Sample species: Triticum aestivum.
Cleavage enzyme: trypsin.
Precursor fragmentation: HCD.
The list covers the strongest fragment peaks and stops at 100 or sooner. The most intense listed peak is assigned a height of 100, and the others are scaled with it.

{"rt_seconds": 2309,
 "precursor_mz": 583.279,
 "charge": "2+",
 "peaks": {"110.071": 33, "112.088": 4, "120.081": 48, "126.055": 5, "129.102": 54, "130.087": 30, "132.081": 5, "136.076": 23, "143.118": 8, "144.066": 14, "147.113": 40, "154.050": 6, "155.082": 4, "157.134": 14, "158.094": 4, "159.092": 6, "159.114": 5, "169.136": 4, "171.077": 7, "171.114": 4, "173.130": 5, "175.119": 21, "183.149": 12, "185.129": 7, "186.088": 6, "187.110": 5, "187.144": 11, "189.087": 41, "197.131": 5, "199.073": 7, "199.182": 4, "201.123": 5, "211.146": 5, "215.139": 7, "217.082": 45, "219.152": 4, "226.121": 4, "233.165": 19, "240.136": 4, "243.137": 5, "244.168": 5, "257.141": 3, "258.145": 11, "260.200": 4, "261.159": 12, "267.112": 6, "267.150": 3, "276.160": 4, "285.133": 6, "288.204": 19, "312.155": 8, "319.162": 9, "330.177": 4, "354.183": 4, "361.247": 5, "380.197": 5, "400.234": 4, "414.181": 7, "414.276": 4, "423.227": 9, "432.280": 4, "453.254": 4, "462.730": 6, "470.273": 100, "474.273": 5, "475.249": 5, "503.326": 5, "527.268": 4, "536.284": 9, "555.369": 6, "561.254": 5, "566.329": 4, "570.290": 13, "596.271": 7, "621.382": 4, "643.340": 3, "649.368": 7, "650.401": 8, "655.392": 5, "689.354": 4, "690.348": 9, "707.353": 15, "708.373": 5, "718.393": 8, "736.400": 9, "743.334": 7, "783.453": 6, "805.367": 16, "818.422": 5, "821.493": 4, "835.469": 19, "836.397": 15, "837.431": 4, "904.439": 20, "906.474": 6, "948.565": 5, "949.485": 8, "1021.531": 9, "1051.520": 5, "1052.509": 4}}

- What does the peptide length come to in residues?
  It contains 9 residues.

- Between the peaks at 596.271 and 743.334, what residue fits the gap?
  They sit 147.063 apart, and that matches phenylalanine (F) (residue mass 147.068).

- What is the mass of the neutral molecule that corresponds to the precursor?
  Applying (m/z − 1.00728) × 2 yields 1164.543 Da.

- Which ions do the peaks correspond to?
  147.113  y_1 +K
276.160  y_2 +E
423.227  y_3 +F
570.290  y_4 +F
707.353  y_5 +H
354.183  y_5++
836.397  y_6 +E
949.485  y_7 +L
475.249  y_7++
217.082  b_2 +DT
596.271  b_5 +LEH
743.334  b_6 +F
129.102  y_1-H2O
130.087  y_1-NH3
258.145  y_2-H2O
689.354  y_5-H2O
199.073  b_2-H2O
312.155  b_3-H2O
189.087  a_2
380.197  int. LEH
414.181  int. EHF
110.071  Imm-H
120.081  Imm-F

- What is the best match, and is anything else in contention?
  #1 DTLEHFFEK | confident, 99%
Apparently also in the isolation window: IFVDTDADIR, charge 2, m/z 582.80; its peaks: y_1 175.119, b_2 261.159, y_2 288.204, y_4 474.273, y_6 690.348, y_7 805.367, y_8 904.439